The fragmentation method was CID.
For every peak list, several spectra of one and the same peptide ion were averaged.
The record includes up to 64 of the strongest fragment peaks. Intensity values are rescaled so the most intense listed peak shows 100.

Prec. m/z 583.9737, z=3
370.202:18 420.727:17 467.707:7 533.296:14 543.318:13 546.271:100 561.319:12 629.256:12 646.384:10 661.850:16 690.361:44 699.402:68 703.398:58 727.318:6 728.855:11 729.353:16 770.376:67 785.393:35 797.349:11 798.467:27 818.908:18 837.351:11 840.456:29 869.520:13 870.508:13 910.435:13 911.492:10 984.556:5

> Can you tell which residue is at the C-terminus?
It is arginine (R).

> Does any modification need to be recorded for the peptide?
Yes, the peptide has carbamidomethylation on C3.

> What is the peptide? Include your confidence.
LPC[Carbamidomethyl]GGGSPLAHGLSTAVR
ID confidence: 99%

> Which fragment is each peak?
420.727  y8++
533.296  y5
546.271  y17+++
561.319  y11++
629.256  b7
646.384  y6
661.850  y14++
690.361  y15++
703.398  y7
770.376  y16++
818.908  y17++
840.456  y8
910.435  b10
911.492  y9